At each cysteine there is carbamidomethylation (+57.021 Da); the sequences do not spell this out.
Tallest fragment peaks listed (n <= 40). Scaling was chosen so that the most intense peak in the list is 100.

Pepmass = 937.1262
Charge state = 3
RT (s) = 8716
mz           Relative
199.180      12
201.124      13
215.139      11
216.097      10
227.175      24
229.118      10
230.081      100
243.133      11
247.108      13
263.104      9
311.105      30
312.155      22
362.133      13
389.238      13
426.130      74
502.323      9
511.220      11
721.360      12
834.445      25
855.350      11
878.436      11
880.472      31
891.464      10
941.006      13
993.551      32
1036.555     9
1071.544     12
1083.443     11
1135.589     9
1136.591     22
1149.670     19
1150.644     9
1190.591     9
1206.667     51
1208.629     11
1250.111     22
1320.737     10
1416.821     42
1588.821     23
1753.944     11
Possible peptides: {"YM[Oxidation]DIEFDYKGDPLGGVITNYLLEK": "very likely, 90%"}
Calculated mass: 2808.3568 Da | Precursor mass error: -0.0 ppm | Share of listed intensity explained: 56% | Bonds covered: 10 of 23 | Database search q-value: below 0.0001 | Protein: MYO1 (MEDL_47298, A0A8S3TLV4) | Order not fixed by the main ion series: Y1-M2, I4-E5, F6-D11, P12-L13, G15-V16, T18-Y20, L22-K24
Peak assignments: y3 = 389.238, y4 = 502.323, y7 = 880.472, y8 = 993.551, y10 = 1149.670, y11 = 1206.667, y13 = 1416.821, y19++ = 1071.544, y22++ = 1250.111, b2 = 311.105, b3 = 426.130, b2-CH4SO = 247.108, b3-CH4SO = 362.133, internal-LL-CO = 199.180, internal-DI-CO = 201.124, internal-IT = 215.139, internal-TN = 216.097, internal-LL = 227.175, internal-DI = 229.118, internal-IE = 243.133

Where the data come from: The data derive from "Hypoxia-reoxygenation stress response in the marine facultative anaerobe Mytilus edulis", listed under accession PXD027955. This sample is of Mytilus edulis origin. Sample conditions: material: digestive gland mitochondria; extract: phosphoprotein enrichment; treatment: hypoxia-reoxygenation (10 min anoxia, 15 min reoxygenation). The peptides come from proteins digested with trypsin. Instrument of acquisition: Q Exactive.